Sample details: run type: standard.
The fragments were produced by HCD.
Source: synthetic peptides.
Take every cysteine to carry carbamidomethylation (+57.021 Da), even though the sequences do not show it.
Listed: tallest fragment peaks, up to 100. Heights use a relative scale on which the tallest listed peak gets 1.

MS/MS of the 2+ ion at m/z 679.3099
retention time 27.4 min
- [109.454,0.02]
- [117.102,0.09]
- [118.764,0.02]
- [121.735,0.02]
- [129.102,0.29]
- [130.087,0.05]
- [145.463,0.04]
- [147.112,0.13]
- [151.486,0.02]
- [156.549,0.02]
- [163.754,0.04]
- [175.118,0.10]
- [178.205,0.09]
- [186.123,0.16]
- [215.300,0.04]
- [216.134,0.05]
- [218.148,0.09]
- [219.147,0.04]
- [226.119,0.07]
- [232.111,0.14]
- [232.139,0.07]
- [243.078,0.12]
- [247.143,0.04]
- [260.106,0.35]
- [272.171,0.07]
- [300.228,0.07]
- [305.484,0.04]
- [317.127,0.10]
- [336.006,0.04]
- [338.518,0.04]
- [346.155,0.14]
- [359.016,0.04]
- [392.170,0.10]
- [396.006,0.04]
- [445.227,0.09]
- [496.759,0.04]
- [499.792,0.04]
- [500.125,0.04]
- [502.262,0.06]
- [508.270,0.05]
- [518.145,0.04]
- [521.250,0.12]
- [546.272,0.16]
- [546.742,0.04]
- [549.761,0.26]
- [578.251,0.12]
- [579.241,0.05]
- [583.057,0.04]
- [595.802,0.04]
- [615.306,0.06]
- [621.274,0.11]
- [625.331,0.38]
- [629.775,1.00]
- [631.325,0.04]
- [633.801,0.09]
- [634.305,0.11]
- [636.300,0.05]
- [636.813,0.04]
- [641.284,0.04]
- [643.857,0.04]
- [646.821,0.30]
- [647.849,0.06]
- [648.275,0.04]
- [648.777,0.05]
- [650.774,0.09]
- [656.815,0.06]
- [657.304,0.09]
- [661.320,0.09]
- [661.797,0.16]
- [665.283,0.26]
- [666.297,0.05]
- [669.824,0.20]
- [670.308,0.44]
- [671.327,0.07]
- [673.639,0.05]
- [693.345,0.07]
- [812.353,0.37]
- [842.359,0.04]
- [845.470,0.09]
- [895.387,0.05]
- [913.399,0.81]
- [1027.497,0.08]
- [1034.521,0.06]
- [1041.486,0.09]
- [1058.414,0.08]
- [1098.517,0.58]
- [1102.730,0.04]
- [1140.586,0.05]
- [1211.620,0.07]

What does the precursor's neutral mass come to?
Taking the proton mass 1.00728 off the m/z and then multiplying by 2 gives 1356.605 Da.

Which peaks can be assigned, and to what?
| m/z | ion |
|---|---|
| 175.118 | y1 |
| 232.139 | y2 |
| 392.170 | y3 |
| 578.251 | y4 |
| 665.283 | y5 |
| 812.353 | y6 |
| 913.399 | y7 |
| 1041.486 | y8 |
| 521.250 | y8 2+ |
| 1098.517 | y9 |
| 549.761 | y9 2+ |
| 629.775 | y10 2+ |
| 260.106 | b2 |
| 317.127 | b3 |
| 445.227 | b4 |
| 546.272 | b5 |
| 693.345 | b6 |
| 895.387 | y7-H2O |
| 232.111 | a2 |
| 670.308 | p-H2O 2+ |
| 186.123 | int(GK) |
| 346.155 | int(CGK) |

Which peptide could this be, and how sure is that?
VCGKTFSWCGR (very high)

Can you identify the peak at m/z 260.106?
For m/z 260.106, the assignment is b2: the first 2 residues (VC), charge 1+.